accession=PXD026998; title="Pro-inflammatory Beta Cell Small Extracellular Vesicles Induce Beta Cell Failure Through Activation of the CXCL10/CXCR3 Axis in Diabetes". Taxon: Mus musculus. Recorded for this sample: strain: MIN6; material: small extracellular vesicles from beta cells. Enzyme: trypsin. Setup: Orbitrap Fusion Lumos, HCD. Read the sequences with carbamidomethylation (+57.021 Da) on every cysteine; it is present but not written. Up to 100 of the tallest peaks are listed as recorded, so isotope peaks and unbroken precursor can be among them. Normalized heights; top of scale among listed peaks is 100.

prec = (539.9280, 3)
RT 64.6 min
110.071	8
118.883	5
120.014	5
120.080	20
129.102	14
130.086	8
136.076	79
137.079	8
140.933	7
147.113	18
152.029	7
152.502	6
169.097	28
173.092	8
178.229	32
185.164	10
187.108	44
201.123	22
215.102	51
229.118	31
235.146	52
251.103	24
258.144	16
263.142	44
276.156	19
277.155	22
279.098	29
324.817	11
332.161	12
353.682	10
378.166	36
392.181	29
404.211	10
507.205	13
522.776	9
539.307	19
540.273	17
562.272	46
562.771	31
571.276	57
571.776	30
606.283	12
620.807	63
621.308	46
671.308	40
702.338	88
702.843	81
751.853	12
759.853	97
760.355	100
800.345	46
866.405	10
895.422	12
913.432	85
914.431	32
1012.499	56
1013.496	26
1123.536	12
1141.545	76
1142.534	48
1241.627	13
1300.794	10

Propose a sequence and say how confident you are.
  VDYVEVLEHEEEK | 99%

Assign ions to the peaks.
110.07 -> H immonium, 129.10 -> y1-H2O, 130.09 -> y1-NH3, 136.08 -> Y immonium, 137.08 -> Y immonium isotope, 147.11 -> y1, 187.11 -> a2, 201.12 -> int VE-CO, 215.10 -> b2, 229.12 -> int VE, 235.15 -> int YV-CO, 251.10 -> int DY-CO, 258.14 -> y2-H2O, 263.14 -> int YV, 276.16 -> y2, 279.10 -> int DY, 378.17 -> b3, 392.18 -> int YVE, 562.27 -> y9-H2O++, 562.77 -> y9-H2O++ isotope, 571.28 -> y9++, 571.78 -> y9++ isotope, 606.28 -> b5, 620.81 -> y10++, 621.31 -> y10++ isotope, 671.31 -> y5, 702.34 -> y11++, 702.84 -> y11++ isotope, 759.85 -> y12++, 760.36 -> y12++ isotope, 800.35 -> y6, 895.42 -> y7-H2O, 913.43 -> y7, 914.43 -> y7 isotope, 1012.50 -> y8, 1013.50 -> y8 isotope, 1123.54 -> y9-H2O, 1141.55 -> y9

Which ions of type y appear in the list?
y1, y2, y5, y6, y7, y8, y9, y10, y11 and y12.

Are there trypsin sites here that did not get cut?
Zero.

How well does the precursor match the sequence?
The computed m/z is 539.9263; the error is therefore +3.2 ppm.